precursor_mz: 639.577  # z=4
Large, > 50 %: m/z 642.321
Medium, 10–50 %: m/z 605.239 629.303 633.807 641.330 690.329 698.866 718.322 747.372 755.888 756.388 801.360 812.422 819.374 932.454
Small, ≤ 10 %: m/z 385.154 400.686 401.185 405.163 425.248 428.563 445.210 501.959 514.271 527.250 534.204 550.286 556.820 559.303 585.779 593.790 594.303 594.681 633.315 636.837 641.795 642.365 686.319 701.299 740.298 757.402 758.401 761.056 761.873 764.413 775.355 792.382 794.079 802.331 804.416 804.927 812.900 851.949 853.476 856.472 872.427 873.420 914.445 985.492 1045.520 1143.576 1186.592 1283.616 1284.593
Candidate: C(cam)PFEAITIINLPSNLDKDTTHR (0.98)
Modifications: carbamidomethylation on C1; Calculated mass: 2554.2850 Da; Backbone bonds with an ion: 16 of 21; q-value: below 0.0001; Observed mass: 2554.279 Da; Order not shown by the fragments: C1-F3, T19-R22
Fragment assignments: {"b_3+": 405.163, "internal PFEA": 445.210, "y_4+": 514.271, "internal PSNLD": 527.250, "b_4+": 534.204, "y_9++": 550.286, "y_10++": 593.790, "b_5+": 605.239, "y_5+": 629.303, "y_11-H2O++": 633.315, "y_11-NH3++": 633.807, "y_11++": 642.321, "a_6+": 690.329, "y_12++": 698.866, "b_6+": 718.322, "y_13-NH3++": 747.372, "y_13++": 755.888, "y_13++ isotope": 756.388, "y_6+": 757.402, "b_7-H2O+": 801.360, "y_14++": 812.422, "b_7+": 819.374, "y_7+": 872.427, "b_8-H2O+": 914.445, "b_8+": 932.454, "y_8+": 985.492, "b_9+": 1045.520, "y_10+": 1186.592, "y_11+": 1283.616}

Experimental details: The sample originates from Adineta vaga. Conditions of this sample: material: whole animal soluble protein extract. Digestion enzyme: trypsin. Instrument for these spectra: timsTOF Pro.